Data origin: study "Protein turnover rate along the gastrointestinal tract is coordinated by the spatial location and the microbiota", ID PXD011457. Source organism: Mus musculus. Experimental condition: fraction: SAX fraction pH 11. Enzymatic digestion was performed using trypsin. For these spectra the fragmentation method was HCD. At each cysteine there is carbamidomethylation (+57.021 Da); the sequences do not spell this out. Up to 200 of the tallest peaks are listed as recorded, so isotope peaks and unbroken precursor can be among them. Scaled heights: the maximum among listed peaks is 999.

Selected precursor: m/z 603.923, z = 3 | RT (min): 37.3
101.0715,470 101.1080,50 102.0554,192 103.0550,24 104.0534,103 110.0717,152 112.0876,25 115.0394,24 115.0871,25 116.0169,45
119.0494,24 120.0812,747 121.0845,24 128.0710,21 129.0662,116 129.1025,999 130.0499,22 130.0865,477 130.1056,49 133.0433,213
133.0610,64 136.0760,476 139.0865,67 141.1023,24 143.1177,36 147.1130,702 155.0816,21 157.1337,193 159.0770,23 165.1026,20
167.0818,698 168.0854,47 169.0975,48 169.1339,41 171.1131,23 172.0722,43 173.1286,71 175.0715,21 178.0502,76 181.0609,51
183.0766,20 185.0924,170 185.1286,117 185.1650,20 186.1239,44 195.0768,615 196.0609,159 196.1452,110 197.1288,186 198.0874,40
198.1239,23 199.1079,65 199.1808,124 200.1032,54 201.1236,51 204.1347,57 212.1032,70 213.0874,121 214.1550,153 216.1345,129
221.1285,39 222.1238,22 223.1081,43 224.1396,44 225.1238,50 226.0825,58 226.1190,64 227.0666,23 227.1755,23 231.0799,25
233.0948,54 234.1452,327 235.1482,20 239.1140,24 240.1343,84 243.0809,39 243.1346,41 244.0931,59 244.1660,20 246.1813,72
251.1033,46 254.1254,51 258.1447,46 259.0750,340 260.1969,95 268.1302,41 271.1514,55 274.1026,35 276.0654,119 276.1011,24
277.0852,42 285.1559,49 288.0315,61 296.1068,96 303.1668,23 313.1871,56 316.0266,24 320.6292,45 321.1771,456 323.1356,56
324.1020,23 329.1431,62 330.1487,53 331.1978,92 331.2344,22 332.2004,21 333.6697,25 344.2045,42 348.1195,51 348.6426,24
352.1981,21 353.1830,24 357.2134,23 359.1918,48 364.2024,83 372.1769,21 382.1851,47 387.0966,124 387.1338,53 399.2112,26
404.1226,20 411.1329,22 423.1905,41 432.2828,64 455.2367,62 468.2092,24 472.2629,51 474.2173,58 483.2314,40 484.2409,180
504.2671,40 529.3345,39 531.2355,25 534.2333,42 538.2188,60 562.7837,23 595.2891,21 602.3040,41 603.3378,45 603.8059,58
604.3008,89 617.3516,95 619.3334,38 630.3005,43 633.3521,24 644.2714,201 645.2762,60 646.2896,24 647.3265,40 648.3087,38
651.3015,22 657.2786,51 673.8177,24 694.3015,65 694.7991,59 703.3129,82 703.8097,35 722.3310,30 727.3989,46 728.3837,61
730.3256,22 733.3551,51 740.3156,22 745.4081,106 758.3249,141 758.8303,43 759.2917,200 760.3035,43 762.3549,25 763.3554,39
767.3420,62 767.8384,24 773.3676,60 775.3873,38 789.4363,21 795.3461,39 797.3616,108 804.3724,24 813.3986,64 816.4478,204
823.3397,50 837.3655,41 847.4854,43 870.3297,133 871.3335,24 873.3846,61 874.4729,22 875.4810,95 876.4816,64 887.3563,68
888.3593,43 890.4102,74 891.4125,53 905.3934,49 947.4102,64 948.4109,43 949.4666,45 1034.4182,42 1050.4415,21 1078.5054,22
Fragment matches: 101.0715 = imm(Q), 101.1080 = imm(K), 102.0554 = a1, 104.0534 = imm(M), 112.0876 = imm(R-NH3), 120.0812 = imm(F), 121.0845 = imm(F) M+1, 129.1025 = y1-H2O, 130.0865 = y1-NH3, 130.1056 = y1-H2O M+1, 133.0433 = imm(C(cam)), 136.0760 = imm(Y), 147.1130 = y1, 213.0874 = b2-CH4SO, 216.1345 = y2-H2O, 234.1452 = y2, 235.1482 = y2 M+1, 259.0750 = b2-H2O, 277.0852 = b2, 303.1668 = y3-H2O, 321.1771 = y3, 329.1431 = b5-H2O++, 387.1338 = b3-H2O, 399.2112 = int(QNR), 404.1226 = int(QDC), 411.1329 = int(CYS), 484.2409 = y4, 644.2714 = y5, 645.2762 = y5 M+1, 646.2896 = y10++, 657.2786 = b5-H2O, 694.3015 = y11-H2O++, 694.7991 = y11-H2O++ M+1, 703.3129 = y11++, 703.8097 = y11++ M+1, 758.3249 = b6-H2O, 759.2917 = y6, 767.3420 = y12++, 767.8384 = y12++ M+1, 870.3297 = y7-NH3, 871.3335 = y7-NH3 M+1, 887.3563 = y7, 888.3593 = y7 M+1, 905.3934 = b7-H2O, 1034.4182 = y8
Peptide: EM[Oxidation]QNRTFQDCYSSK, 0.99
Molecular formula: C73H112N22O28S2 | Calculated mass: 1808.7458 Da | Explained intensity: 45% | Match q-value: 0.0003 | Precursor neutral mass: 1808.747 Da | Residues the ladder does not order: E1-M2, R5-T6
Probable co-eluting peptide: QIQDAIDM[Oxidation]EK [z=2] - 423.1905 = y3, 538.2188 = y4, 651.3015 = y5, 837.3655 = y7, 1078.5054 = y9